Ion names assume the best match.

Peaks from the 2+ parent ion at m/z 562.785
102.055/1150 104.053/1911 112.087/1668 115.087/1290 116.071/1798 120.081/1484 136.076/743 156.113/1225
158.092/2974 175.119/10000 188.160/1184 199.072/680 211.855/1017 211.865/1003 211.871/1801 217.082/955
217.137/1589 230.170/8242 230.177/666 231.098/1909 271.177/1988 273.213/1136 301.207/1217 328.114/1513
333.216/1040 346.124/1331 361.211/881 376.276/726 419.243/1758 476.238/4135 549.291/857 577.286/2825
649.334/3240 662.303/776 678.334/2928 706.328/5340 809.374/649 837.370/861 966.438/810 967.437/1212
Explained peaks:
y1	175.119
y3	419.243
y5	649.334
b1	361.211
b2	476.238
b3	577.286
b4	706.328
b5	837.370
y1-NH3	158.092
y2-NH3	271.177
a1	333.216
a3	549.291
a4	678.334
a5	809.374
int DT-H2O	199.072
int DT	217.082
int TE	231.098
int DTE-H2O	328.114
int DTE	346.124
imm. E	102.055
imm. M	104.053
imm. R-NH3	112.087
cleaved tag	230.170
Candidate sequences:
1. [+229.1629]-MDTEMLR	confident
Modifications: a TMT 6/10/11-plex tag on the N-terminus
Formula: C43[13C]4H82N11[15N]O15S2
Cleavages seen: 6 of 6
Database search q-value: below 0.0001
Stretches of unproven order: none

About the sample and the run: The material is from Drosophila melanogaster. The sample: material: whole embryos; time: 3-5 h after egg laying (post-MZT); extract: iPOND streptavidin pull-down of EdU-labelled nascent chromatin; multiplexed conditions: EdU pulse and thymidine chase replicates. The protease used was trypsin. For these spectra the fragmentation method was HCD.